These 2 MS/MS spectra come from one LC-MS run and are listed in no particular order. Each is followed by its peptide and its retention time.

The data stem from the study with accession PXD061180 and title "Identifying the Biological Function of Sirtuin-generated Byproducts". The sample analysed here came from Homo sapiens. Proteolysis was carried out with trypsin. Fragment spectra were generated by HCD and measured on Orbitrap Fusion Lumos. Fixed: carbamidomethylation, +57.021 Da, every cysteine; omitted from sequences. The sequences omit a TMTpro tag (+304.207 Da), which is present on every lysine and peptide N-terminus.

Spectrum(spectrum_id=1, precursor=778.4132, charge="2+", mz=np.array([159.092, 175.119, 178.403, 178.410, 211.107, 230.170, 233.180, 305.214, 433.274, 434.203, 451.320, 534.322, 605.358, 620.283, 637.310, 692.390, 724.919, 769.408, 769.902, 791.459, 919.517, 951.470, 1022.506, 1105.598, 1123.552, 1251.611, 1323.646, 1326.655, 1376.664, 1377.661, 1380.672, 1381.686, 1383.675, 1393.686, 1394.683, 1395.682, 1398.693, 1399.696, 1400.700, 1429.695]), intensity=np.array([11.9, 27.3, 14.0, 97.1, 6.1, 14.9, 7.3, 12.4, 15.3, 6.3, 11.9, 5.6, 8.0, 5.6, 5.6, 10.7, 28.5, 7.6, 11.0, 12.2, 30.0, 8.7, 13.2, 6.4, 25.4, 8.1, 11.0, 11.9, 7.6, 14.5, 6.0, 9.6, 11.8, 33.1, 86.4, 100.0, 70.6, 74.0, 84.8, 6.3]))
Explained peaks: y1+ +R = 175.119, y4+ +WFE = 637.310, y7+ +SVQ = 951.470, y8+ +A = 1022.506, y9+ +T = 1123.552, b1+ +Q = 433.274, b2+ +T = 534.322, b3+ +A = 605.358, b4+ +S = 692.390, b5+ +V = 791.459, b6+ +Q = 919.517, b7+ +W = 1105.598, y3-NH3+ = 434.203, y4-NH3+ = 620.283, prec-H2O++ = 769.408, prec-NH3++ = 769.902, immonium W = 159.092, tag ion = 305.214
Assignment: QTASVQWFER
ID confidence: confident
Runners-up: none found
RT: 33.2 min

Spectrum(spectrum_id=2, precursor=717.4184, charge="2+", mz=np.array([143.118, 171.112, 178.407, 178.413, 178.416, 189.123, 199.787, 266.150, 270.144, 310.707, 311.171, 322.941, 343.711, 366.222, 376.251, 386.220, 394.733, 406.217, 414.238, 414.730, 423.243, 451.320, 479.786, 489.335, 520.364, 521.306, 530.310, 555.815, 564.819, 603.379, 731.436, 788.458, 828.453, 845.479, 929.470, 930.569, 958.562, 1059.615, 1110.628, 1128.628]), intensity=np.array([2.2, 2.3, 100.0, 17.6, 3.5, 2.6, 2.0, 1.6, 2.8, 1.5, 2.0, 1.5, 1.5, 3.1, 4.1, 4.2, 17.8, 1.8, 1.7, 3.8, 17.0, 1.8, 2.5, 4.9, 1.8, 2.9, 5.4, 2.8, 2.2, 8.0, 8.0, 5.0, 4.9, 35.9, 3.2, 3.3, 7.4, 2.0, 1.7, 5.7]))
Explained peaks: y2+ +AV = 189.123, b1+ +A = 376.251, b2+ +I = 489.335, b3+ +N = 603.379, b4+ +Q = 731.436, b5+ +G = 788.458, b6+ +G = 845.479, b7+ +L = 958.562, b8+ +T = 1059.615, y2-H2O+ = 171.112, b6-NH3+ = 828.453, b9-H2O+ = 1128.628, a7+ = 930.569
Assignment: AINQGGLTSVAV
ID confidence: confident
Runners-up: none found
RT: 51.6 min